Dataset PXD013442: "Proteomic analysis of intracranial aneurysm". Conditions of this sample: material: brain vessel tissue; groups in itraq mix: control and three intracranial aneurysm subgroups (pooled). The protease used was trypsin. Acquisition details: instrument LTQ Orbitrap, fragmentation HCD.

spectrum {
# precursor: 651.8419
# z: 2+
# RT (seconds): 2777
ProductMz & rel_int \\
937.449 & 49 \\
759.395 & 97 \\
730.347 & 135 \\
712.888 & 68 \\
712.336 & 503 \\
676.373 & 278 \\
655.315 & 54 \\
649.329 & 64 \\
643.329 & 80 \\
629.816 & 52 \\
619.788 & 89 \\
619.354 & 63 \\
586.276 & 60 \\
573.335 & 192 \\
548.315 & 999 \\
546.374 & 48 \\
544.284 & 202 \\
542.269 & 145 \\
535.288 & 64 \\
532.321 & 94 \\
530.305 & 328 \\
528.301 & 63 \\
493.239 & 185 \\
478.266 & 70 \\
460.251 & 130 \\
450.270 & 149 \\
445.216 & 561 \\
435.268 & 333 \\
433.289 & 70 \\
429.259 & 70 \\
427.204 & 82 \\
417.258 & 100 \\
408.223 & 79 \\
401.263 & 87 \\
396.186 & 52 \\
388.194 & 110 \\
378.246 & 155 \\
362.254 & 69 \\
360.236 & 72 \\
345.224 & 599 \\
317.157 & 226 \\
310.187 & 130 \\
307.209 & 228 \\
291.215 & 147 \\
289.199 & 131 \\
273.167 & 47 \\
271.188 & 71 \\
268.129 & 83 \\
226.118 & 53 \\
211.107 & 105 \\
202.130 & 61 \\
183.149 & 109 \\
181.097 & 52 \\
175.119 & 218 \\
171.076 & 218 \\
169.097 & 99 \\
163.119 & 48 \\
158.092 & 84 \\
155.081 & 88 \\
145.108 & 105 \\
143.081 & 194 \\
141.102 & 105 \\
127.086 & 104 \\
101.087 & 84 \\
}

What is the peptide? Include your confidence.
[+144.1021]-QGVDADIN[+0.9840]GLR, secure, 99%

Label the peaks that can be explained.
175.12,y1
345.22,y3
460.25,y4
573.34,y5
759.40,y7
273.17,b1
429.26,b3
544.28,b4
730.35,b6
158.09,y1-NH3
712.34,b6-H2O
401.26,a3
643.33,precursor-NH3^2+
145.11,intact tag

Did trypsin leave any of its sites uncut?
None present.

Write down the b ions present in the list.
b1, b3, b4 and b6.

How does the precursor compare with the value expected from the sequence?
Theoretical m/z 651.8421; mass error -0.4 ppm.

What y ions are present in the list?
y1, y3, y4, y5 and y7.